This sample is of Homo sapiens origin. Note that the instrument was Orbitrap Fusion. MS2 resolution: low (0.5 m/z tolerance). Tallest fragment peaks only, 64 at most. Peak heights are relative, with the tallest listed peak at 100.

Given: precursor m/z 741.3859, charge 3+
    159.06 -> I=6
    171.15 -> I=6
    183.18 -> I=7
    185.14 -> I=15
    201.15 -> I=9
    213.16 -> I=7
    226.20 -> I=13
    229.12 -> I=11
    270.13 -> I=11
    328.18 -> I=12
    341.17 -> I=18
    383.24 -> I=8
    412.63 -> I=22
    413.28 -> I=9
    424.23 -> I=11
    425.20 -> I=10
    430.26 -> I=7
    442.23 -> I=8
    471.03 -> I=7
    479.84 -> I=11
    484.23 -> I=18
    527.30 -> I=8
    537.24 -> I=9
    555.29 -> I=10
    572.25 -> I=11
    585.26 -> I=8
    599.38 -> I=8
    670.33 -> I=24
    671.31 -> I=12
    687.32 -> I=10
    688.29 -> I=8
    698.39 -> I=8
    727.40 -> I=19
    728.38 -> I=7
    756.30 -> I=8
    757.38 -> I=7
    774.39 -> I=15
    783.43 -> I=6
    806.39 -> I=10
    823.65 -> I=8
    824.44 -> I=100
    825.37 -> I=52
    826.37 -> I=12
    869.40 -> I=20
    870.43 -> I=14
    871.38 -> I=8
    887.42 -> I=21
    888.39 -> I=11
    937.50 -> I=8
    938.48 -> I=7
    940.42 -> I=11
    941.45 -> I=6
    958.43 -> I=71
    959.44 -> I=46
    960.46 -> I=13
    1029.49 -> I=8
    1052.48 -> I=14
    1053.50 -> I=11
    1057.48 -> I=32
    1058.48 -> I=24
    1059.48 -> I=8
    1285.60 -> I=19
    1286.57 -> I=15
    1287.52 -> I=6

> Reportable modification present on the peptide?
Yes. Modification entry: a heavy SILAC label on K21.

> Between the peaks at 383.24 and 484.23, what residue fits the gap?
The gap comes to 100.99. The residue that fits is threonine (T), residue mass 101.05.

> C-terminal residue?
K = lysine.

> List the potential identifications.
SVTHFDSLAVIDIPGADTLDK(+8) (99%)

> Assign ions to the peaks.
mz,ion
159.06,a2
213.16,b4++
270.13,y2
383.24,y3
479.84,b9++
484.23,y4
572.25,b5
599.38,y5
670.33,y6
671.31,y6 13C
687.32,b6
727.40,y7
728.38,y7 13C
756.30,b7-H2O
774.39,b7
806.39,y8-H2O
824.44,y8
825.37,y8 13C
869.40,b8-H2O
870.43,b8-H2O 13C
887.42,b8
888.39,b8 13C
937.50,y9
938.48,y9 13C
940.42,b9-H2O
941.45,b9-H2O 13C
958.43,b9
959.44,b9 13C
1029.49,a10
1052.48,y10
1053.50,y10 13C
1057.48,b10
1058.48,b10 13C
1285.60,b12
1286.57,b12 13C

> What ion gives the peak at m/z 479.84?
The ion observed at m/z 479.84 is b9++. It represents the first 9 residues (SVTHFDSLA), charge 2+.

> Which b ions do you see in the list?
b4, b5, b6, b7, b8, b9, b10 and b12.